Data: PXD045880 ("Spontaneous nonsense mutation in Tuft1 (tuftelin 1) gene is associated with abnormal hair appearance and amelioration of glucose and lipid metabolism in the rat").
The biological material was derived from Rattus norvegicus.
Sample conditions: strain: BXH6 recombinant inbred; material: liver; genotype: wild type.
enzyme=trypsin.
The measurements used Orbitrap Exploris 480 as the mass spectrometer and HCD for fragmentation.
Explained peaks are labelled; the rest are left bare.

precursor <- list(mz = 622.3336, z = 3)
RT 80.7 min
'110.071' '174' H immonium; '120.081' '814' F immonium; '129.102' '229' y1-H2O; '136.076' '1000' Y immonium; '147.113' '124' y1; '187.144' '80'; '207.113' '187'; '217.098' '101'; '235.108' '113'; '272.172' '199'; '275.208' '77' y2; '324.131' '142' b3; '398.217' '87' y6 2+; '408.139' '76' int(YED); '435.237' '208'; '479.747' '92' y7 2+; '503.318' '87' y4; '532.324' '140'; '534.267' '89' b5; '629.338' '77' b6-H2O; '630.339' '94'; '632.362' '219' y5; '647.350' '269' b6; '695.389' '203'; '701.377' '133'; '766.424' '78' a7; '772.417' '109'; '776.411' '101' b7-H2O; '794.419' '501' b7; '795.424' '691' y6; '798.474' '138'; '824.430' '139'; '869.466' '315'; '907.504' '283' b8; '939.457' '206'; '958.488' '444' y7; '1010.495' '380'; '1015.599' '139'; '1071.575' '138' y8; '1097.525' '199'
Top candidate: EGHPILFLYYEDLKK (99%)
Calculated monoisotopic mass: 1863.9771 Da; Error: +1.0 ppm; Matched intensity: 65%; Backbone bonds with an ion: 10 of 14; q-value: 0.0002; From protein: Sulfotransferase 1B1 (Sult1b1, P52847); Protein positions: 185-199; Protein's organism: Rattus norvegicus; Precursor neutral mass: 1863.979 Da; Stretches of unproven order: E1-H3, P4-I5, D12-L13
Likely interfering peptide: FSADEYFIPR, charge 2, m/z 622.80; its peaks: b2 235.108, y2 272.172, y4 532.324, y5 695.389, y6 824.430, y7 939.457, y8 1010.495, y9 1097.525